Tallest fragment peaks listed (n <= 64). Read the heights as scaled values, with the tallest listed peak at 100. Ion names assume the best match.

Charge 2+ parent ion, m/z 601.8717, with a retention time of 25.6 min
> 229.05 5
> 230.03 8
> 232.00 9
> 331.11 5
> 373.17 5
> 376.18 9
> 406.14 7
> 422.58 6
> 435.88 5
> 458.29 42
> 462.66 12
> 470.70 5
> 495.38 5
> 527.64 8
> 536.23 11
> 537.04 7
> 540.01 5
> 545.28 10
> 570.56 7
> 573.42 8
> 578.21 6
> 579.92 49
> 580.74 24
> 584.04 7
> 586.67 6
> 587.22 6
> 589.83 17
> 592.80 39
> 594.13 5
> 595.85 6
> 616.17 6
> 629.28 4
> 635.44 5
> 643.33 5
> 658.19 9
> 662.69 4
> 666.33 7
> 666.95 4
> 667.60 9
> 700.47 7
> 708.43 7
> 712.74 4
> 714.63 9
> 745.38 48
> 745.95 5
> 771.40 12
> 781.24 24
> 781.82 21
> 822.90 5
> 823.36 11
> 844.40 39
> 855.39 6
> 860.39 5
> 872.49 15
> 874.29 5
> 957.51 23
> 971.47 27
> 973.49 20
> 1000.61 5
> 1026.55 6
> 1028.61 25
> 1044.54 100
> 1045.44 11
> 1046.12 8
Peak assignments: 229.05 [y2-NH3]; 331.11 [b1]; 458.29 [y4]; 545.28 [b3]; 587.22 [y5]; 592.80 [precursor-H2O 2+]; 658.19 [y6]; 745.38 [b5]; 771.40 [y7]; 844.40 [b6]; 855.39 [y8-NH3]; 872.49 [y8]; 957.51 [b7]; 1000.61 [a8]; 1028.61 [b8]
Best hit: [TMT6plex]-TTLAEVIAR
Conf.: 99%
Other contenders: -
Modified residues: a TMT 6/10/11-plex tag on the N-terminus; Calculated monoisotopic mass: 1201.7233 Da; Error: +4.6 ppm; Bond coverage: 8 of 8; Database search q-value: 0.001; From protein: Replication-associated recombination protein A (rarA, P0AAZ6); Position in protein: 64-72; Protein's organism: Escherichia coli; Neutral mass: 1201.729 Da

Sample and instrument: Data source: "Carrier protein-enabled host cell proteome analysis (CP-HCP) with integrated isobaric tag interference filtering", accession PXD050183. The sample was prepared from Escherichia coli. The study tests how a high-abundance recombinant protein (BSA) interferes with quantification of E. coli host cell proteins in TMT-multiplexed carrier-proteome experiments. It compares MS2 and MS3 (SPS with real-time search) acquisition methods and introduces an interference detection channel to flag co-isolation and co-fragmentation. The sample: strain: DH5-alpha; material: cell lysate digest; medium: LB broth. The proteins were cleaved with trypsin. Acquisition: CID on Orbitrap Fusion. The fragment scans are low resolution (about ±0.5 m/z).